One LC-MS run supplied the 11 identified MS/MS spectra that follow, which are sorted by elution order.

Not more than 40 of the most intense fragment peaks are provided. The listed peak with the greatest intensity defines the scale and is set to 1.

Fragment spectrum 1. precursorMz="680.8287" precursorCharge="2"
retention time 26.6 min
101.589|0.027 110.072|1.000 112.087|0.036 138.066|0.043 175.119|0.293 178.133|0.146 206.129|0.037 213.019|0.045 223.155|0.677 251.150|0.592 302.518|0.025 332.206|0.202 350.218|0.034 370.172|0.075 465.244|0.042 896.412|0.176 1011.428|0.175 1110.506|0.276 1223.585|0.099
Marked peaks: imm(H) 110.072; imm(R-NH3) 112.087; y1 175.119; a2 223.155; b2 251.150; b3-H2O 332.206; b3 350.218; y3-NH3 370.172; b4 465.244; y8 896.412; y9 1011.428; y10 1110.506; y11 1223.585
Peptide candidates:
1) HLVDSGYTTPDR | 0.90

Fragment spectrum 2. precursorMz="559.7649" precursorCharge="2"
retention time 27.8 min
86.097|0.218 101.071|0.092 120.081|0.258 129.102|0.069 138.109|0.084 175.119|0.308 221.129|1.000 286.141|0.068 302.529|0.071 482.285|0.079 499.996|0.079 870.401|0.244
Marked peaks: imm(L/I) 86.097; imm(F) 120.081; y1 175.119; a2 221.129; y4 482.285; y8 870.401
Peptide candidates:
1) TFSADDLHGR | 0.90

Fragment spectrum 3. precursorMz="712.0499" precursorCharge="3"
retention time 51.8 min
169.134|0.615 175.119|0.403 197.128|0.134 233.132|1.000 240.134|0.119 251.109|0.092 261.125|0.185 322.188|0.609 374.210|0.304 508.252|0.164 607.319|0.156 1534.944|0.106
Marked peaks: y1 175.119; b2-CH4SO 197.128; a2 233.132; b2 261.125; y2 322.188; b3 374.210; y4 508.252; y5 607.319
Peptide candidates:
1) M[Oxidation]LIAQRPTLTEEKVGEFR | 0.90

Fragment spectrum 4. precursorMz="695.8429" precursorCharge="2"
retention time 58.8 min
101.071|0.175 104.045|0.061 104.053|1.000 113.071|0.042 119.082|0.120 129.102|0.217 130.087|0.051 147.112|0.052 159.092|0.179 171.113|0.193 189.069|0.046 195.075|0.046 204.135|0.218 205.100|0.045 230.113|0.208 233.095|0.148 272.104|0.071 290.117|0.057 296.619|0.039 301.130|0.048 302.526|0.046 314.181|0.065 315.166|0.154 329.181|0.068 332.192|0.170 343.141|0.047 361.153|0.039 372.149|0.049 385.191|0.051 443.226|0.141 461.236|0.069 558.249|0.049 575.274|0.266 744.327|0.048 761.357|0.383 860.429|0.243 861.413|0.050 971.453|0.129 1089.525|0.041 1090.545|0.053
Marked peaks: imm(Q) 101.071; imm(M) 104.053; y1-H2O 129.102; y1-NH3 130.087; y1 147.112; imm(W) 159.092; b2 171.113; internal GM 189.069; y2 204.135; internal MT-CO 205.100; internal TQ 230.113; internal MT 233.095; internal GMT-H2O 272.104; internal GMT 290.117; internal WN 301.130; y3-H2O 314.181; y3-NH3 315.166; internal TQV 329.181; y3 332.192; internal MTQ-H2O 343.141; internal MTQ 361.153; internal NEQ 372.149; b4-H2O 385.191; y4-H2O 443.226; y4 461.236; y5-NH3 558.249; y5 575.274; y6-NH3 744.327; y6 761.357; y7 860.429; y8-NH3 971.453; y9 1089.525
Peptide candidates:
1) LGMTQVWNEQGK | 0.99

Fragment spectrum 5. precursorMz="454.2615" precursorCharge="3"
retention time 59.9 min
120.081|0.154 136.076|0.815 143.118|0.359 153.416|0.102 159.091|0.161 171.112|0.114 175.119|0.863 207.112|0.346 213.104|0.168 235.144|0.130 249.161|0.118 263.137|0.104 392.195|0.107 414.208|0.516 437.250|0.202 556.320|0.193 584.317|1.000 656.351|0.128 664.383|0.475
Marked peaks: imm(Y) 136.076; internal LG-CO 143.118; internal LG 171.112; y1 175.119; internal YV-CO 235.144; internal YV 263.137; b4 414.208; y3 437.250; a6 556.320; b6 584.317; y6 664.383
Peptide candidates:
1) RAGELGLGGLYVR | 0.90

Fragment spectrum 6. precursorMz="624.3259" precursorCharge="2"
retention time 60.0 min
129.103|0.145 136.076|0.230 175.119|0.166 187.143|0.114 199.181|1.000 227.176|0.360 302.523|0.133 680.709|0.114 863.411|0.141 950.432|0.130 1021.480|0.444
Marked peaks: imm(Y) 136.076; y1 175.119; a2 199.181; b2 227.176; y6 863.411; y7 950.432; y8 1021.480
Peptide candidates:
1) LIASSQYFYR | 0.90

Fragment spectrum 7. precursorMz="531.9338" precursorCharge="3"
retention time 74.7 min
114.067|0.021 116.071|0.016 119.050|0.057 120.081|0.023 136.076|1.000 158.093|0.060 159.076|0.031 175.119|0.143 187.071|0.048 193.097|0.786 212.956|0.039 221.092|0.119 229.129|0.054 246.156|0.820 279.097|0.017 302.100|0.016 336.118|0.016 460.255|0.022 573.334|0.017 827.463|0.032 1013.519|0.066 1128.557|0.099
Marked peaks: imm(Y) 136.076; y1-NH3 158.093; internal DA-CO 159.076; y1 175.119; internal DA 187.071; a2 193.097; b2 221.092; y2-NH3 229.129; y2 246.156; internal YD 279.097; internal DAD 302.100; b3 336.118; y4 460.255; y5 573.334
Peptide candidates:
1) GYDADTLREIVDAR | 0.90

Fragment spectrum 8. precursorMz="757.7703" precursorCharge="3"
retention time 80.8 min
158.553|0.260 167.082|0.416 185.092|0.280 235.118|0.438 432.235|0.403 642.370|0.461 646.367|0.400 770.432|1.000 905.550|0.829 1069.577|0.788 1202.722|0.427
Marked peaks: internal PS-H2O 167.082; internal PS 185.092; internal PH 235.118; b3 432.235; b5 642.370; internal PHAINI 646.367; b6 770.432; y8 905.550; b9 1069.577; y11 1202.722
Peptide candidates:
1) RFQPIQVAEPSLPHAINILK | 0.90

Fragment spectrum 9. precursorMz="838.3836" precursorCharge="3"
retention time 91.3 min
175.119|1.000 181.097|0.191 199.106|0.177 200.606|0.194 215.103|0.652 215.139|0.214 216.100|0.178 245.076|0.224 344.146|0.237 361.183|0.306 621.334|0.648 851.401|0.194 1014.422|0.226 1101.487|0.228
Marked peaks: y1 175.119; y3²⁺ 181.097; internal PT 199.106; b2 215.103; internal TL 215.139; internal SQ 216.100; internal DE 245.076; b3 344.146; y3 361.183; y5 621.334; y7 851.401; y9 1101.487
Peptide candidates:
1) VDELSQPTLNEGESYDDFLADR | 0.90

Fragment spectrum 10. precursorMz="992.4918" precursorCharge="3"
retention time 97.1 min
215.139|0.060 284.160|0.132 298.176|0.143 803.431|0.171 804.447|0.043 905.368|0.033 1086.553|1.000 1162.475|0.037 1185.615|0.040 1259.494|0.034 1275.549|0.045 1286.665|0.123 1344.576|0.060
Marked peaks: internal LT 215.139; internal TVP 298.176; y7 803.431; b8 905.368; y10 1086.553; b11 1162.475; y11 1185.615; b12 1275.549; y12 1286.665; b13-H2O 1344.576
Peptide candidates:
1) DGDSWTKDGEALSLTITVPADTATNIQR | 0.90

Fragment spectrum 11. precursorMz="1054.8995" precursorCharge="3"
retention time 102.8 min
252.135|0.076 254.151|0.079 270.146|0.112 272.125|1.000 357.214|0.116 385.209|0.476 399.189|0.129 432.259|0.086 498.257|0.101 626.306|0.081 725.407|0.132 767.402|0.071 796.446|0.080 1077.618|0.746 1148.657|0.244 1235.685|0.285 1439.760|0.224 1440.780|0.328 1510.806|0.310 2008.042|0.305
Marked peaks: internal PAT-H2O 252.135; internal PAT 270.146; b3 272.125; a4 357.214; b4 385.209; internal PATE 399.189; y4 432.259; internal PATEV 498.257; y7 725.407; b8-H2O 767.402; y8 796.446; y11 1077.618; y12 1148.657; y13 1235.685; y15 1439.760; y16 1510.806; y21 2008.042
Peptide candidates:
1) AAELIGETVATVPATEVAGFSAPALAGHVGSLR | 0.90

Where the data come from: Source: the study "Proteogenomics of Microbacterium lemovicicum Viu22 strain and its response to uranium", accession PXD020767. Taxon: Microbacterium sp. LEw-1055. The sample: strain: Viu22. Protease: trypsin. Acquisition instrument: Q Exactive HF.